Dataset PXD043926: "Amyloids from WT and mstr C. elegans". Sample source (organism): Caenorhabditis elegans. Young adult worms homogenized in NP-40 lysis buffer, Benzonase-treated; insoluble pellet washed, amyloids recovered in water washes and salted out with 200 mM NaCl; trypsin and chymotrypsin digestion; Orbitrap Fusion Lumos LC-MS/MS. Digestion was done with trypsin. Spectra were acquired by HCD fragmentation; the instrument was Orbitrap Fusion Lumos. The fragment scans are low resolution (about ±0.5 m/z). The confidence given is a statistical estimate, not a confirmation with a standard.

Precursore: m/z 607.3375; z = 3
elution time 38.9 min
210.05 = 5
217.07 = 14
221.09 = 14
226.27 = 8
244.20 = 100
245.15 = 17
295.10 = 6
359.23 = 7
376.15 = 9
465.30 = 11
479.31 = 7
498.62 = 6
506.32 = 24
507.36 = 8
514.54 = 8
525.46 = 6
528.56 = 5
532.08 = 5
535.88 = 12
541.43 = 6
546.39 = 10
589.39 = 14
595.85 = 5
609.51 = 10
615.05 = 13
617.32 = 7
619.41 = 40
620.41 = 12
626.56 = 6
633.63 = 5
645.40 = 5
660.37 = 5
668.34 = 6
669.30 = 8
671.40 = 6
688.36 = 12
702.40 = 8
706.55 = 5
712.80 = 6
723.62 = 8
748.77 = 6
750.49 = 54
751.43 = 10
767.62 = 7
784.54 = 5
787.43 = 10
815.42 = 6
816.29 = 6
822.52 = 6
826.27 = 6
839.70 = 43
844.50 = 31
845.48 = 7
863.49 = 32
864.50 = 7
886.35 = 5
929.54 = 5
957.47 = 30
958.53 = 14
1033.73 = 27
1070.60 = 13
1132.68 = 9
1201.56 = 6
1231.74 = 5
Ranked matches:
- AAGSSSKVVGILMIFDPK: 99%
Modified residues: none | Molecular formula: C82H138N20O24S | Monoisotopic mass: 1818.9914 Da | Precursor mass error: -0.4 ppm | Cleavages seen: 12 of 17 | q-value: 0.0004 | Source protein: Secreted protein (perm-2, O44145) | Protein positions: 155-172
Labelled peaks: y2 = 244.20, y3 = 359.23, y4 = 506.32, y5 = 619.41, y6 = 750.49, y7 = 863.49, y9 = 1033.73, y10 = 1132.68, y11 = 1231.74, y14(2+) = 767.62, y16(2+) = 839.70, b7 = 589.39, b8 = 688.36, b9 = 787.43, b10 = 844.50, b11 = 957.47, b11(2+) = 479.31, b12 = 1070.60, b12(2+) = 535.88, b13 = 1201.56, y2-H2O = 226.27, a8 = 660.37, y4 13C = 507.36, y5 13C = 620.41, y6 13C = 751.43, y7 13C = 864.50, b11 13C = 958.53